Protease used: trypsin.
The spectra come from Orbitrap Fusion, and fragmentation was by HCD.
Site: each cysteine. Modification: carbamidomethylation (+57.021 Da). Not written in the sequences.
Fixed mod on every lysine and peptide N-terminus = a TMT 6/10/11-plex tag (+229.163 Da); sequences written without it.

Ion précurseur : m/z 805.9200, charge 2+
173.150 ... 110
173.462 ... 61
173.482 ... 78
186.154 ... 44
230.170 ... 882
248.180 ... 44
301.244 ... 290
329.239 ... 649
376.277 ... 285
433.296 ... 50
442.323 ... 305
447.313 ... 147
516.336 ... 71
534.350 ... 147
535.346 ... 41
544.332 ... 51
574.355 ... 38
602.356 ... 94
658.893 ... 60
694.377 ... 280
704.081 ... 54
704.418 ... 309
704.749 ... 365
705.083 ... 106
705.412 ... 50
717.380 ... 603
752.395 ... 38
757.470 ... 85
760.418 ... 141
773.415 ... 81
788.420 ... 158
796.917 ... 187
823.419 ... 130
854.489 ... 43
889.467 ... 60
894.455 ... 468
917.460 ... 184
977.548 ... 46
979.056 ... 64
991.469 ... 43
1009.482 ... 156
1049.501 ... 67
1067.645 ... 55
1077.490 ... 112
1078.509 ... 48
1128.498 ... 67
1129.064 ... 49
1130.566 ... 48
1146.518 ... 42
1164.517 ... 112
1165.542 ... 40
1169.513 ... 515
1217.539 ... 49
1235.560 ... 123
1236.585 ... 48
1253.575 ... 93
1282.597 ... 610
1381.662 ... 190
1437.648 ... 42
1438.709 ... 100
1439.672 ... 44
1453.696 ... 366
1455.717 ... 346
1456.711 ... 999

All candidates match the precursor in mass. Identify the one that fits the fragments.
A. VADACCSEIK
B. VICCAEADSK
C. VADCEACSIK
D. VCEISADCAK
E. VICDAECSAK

Choice E (VICDAECSAK). How many b and y ions does each candidate match? 4 for A, 8 for B, 4 for C, 7 for D and 18 for E.

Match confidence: 99%
Fragment annotation:
cleaved tag: 230.170
b1: 329.239
y9: 1282.597
b4: 717.380
y8: 1169.513
y6: 894.455
b2: 442.323
a1: 301.244
y1: 376.277
y4: 694.377
prec-H2O²⁺: 796.917
b6: 917.460
b5: 788.420
y7: 1009.482
y2: 447.313
y3: 534.350
a5: 760.418
y5: 823.419
b9: 1235.560
b7: 1077.490
b8: 1164.517
b3: 602.356
y3-H2O: 516.336
a7: 1049.501
a6: 889.467
b9-H2O: 1217.539
y7-H2O: 991.469
b8-H2O: 1146.518
a3: 574.355